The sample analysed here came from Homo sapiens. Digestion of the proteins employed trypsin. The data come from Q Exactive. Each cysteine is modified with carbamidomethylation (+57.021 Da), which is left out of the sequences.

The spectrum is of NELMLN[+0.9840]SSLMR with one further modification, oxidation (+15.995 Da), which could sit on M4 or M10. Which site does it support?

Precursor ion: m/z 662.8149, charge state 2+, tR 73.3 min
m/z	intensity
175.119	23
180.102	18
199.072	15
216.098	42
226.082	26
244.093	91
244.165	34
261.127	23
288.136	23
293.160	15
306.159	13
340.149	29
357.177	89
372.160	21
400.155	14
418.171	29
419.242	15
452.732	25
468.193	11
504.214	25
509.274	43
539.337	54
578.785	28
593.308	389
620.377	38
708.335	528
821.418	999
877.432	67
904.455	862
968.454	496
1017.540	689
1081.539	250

The modification lies on M4, hence NELM[+15.9949]LN[+0.9840]SSLMR. What is seen for y5 at 593.308, y6 at 708.335 and y7 at 821.418 fits M4 and does not fit M10.

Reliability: 99%
Identified fragments:
175.119  y1
216.098  a2
226.082  b2-H2O
244.093  b2
261.127  LM[+15.9949] internal
306.159  y2
340.149  b3-NH3
357.177  b3
419.242  y3
504.214  b4
593.308  y5
708.335  y6
821.418  y7
904.455  y8-CH4SO
968.454  y8
1017.540  y9-CH4SO
1081.539  y9